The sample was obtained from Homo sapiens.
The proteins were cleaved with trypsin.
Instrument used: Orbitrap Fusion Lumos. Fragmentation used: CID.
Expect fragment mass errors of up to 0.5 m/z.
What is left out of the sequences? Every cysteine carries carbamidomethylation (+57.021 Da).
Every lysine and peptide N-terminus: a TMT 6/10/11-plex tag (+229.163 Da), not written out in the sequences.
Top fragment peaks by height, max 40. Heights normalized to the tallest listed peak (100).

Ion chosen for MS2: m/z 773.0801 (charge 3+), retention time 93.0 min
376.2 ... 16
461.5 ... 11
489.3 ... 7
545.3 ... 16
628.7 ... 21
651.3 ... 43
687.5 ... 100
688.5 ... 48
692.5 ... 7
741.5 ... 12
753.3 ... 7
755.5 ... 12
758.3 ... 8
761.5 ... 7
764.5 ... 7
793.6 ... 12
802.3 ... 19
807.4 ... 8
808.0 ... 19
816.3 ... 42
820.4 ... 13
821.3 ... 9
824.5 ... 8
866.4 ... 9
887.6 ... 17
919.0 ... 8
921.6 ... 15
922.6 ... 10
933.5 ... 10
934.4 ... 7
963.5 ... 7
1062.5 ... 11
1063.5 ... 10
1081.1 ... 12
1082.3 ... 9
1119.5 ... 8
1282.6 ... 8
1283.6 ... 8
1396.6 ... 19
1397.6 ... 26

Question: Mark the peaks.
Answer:
y1: 376.2
y2: 489.3
y4: 687.5
y5: 824.5
y6: 921.6
y6^2: 461.5
y9^2: 628.7
b3: 545.3
b4: 692.5
b5: 820.4
b6: 933.5
b7: 1062.5
b8: 1119.5
b9: 1282.6
b10: 1396.6
b12^2: 816.3
y4 isotope: 688.5
b5 isotope: 821.3
y6 isotope: 922.6
b6 isotope: 934.4
b9 isotope: 1283.6

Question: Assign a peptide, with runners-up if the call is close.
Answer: AEDFQIEGYNPHPTIK (prob. 99%)

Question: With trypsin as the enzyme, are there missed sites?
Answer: No.

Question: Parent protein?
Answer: Thymidylate synthase (TYMS, P04818), residues 293 to 308.

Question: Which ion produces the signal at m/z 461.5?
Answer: Peak m/z 461.5 -> y6^2: the last 6 residues (PHPTIK), charge 2+.